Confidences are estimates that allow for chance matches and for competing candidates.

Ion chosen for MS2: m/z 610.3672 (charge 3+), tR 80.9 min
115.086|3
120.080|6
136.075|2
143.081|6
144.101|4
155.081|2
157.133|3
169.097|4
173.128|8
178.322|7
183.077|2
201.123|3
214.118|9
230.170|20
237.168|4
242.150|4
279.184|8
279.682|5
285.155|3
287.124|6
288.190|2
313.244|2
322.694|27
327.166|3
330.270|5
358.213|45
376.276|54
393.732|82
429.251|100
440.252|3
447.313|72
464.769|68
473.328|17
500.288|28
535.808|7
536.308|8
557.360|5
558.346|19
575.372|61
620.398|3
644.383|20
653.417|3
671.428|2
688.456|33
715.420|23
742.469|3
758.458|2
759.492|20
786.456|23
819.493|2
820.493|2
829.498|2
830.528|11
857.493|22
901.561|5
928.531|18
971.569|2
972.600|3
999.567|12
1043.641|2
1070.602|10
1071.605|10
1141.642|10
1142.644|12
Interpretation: (+229.16)-VDK(+72.02)AAAAAAALQAK(+229.16) (prob. 0.70); alternatively none of these (prob. 0.30)
Precursor neutral mass: 1828.080 Da
Identified fragments:
- internal AA-CO, 115.086
- internal AA, 143.081
- internal AAA, 214.118
- tag ion, 230.170
- internal LQ, 242.150
- internal AAAA, 285.155
- y3(2+), 288.190
- b3(2+), 322.694
- b4(2+), 358.213
- y1, 376.276
- b5(2+), 393.732
- b6(2+), 429.251
- y2, 447.313
- b7(2+), 464.769
- b8(2+), 500.288
- b9(2+), 535.808
- b9(2+) M+1, 536.308
- y3-H2O, 557.360
- y3-NH3, 558.346
- y3, 575.372
- b3, 644.383
- y4-NH3, 671.428
- y4, 688.456
- b4, 715.420
- y5-NH3, 742.469
- a5, 758.458
- y5, 759.492
- b5, 786.456
- a6, 829.498
- y6, 830.528
- b6, 857.493
- y7, 901.561
- b7, 928.531
- a8, 971.569
- y8, 972.600
- b8, 999.567
- y9, 1043.641
- b9, 1070.602
- b9 M+1, 1071.605
- b10, 1141.642
- b10 M+1, 1142.644

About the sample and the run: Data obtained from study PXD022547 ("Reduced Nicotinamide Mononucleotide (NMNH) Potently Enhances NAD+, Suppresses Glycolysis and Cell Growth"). Species: Homo sapiens. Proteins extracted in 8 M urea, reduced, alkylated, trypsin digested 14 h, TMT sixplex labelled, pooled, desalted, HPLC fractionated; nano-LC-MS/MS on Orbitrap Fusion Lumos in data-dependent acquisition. Experimental condition: material: cultured cells. The digestion used trypsin. The mass spectrometer used was Orbitrap Fusion Lumos, with HCD as the fragmentation method.